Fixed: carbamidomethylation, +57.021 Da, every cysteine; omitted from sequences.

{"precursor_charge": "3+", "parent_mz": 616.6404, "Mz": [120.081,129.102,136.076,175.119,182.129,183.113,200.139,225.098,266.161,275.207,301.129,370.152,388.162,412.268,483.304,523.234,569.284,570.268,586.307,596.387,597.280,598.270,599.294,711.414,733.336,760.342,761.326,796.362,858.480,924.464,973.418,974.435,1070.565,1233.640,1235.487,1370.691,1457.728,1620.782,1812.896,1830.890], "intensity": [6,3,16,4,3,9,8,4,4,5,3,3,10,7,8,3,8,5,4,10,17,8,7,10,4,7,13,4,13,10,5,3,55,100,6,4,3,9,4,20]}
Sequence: QVYSHYPDFDLAHKK
Est. probability: 0.99
Formula: C86H122N22O24 | Precursor mass error: -0.5 ppm | Share of listed intensity explained: 82% | Neutral mass: 1846.899 Da | Residues the ladder does not order: Q1-V2, P7-D8
Annotated peaks: immonium F (120.081), y1-H2O (129.102), immonium Y (136.076), a2 (200.139), int SH (225.098), int HK (266.161), y2 (275.207), int HY (301.129), int YSH-H2O (370.152), int YSH (388.162), y3 (412.268), y4 (483.304), y5 (596.387), b5-H2O (597.280), b5-NH3 (598.270), y6 (711.414), b6-H2O (760.342), b6-NH3 (761.326), y7 (858.480), prec++ (924.464), b8-NH3 (973.418), y9 (1070.565), y10 (1233.640), b10-NH3 (1235.487), y11 (1370.691), y12 (1457.728), y13 (1620.782)

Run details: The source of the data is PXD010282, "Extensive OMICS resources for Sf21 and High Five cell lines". Species listed for the study: Spodoptera frugiperda and Trichoplusia ni. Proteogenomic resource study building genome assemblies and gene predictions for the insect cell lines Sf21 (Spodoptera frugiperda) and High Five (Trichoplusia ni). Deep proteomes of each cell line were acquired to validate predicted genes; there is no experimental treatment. Sample details: strain: High Five; material: cells; extract: tryptic peptides, high pH reversed-phase prefractionated; method: MaxQuant Andromeda peak list, HCD FTMS. Digestion of the proteins employed trypsin. The peak lists were processed by MaxQuant, which moves fragments of known charge to their 1+ m/z.